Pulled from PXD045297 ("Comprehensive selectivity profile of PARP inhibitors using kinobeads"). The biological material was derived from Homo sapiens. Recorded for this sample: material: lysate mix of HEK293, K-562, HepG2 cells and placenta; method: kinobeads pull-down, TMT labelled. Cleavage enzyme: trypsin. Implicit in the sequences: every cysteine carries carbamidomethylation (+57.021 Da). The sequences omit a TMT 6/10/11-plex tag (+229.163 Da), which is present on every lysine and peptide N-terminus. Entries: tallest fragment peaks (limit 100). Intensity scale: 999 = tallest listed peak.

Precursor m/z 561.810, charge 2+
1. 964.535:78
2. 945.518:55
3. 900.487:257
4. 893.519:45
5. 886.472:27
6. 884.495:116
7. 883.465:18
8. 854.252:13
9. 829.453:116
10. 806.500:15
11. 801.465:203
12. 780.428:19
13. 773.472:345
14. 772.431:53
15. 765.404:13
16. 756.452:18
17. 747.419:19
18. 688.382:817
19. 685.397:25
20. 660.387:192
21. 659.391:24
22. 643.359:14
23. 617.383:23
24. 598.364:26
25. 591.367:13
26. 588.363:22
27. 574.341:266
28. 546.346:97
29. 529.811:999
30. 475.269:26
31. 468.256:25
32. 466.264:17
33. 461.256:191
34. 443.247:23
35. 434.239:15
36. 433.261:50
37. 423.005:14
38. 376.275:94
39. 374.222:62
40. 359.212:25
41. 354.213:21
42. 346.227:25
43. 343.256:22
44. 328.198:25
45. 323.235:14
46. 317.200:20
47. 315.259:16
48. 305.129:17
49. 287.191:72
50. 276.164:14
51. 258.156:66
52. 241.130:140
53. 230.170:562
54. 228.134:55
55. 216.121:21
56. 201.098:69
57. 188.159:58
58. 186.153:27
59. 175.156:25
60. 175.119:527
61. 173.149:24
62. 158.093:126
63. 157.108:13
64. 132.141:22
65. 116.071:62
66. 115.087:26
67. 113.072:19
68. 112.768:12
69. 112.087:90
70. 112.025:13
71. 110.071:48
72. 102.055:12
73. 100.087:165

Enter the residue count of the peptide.
The peptide has 8 residues.

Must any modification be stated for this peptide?
Yes, it bears oxidation on M7.

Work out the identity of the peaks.
y1 +R at 175.119, b1 +G at 287.191, b2 +S at 374.222, b3 +S at 461.256, b4 +L at 574.341, b5 +N at 688.382, b6 +I at 801.465, y1-H2O at 157.108, y1-NH3 at 158.093, y2-CH4SO at 258.156, y2-NH3 at 305.129, y5-CH4SO at 598.364, y6-CH4SO at 685.397, y7-CH4SO at 772.431, b3-H2O at 443.247, a2 at 346.227, a3 at 433.261, a4 at 546.346, a5 at 660.387, a6 at 773.472, precursor-CH4SO^2 at 529.811, R-NH3 immonium at 112.087, tag ion at 230.170

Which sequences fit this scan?
GSSLNIM[+15.9949]R 99%

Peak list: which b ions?
b1, b2, b3, b4, b5 and b6.

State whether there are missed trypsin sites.
Zero.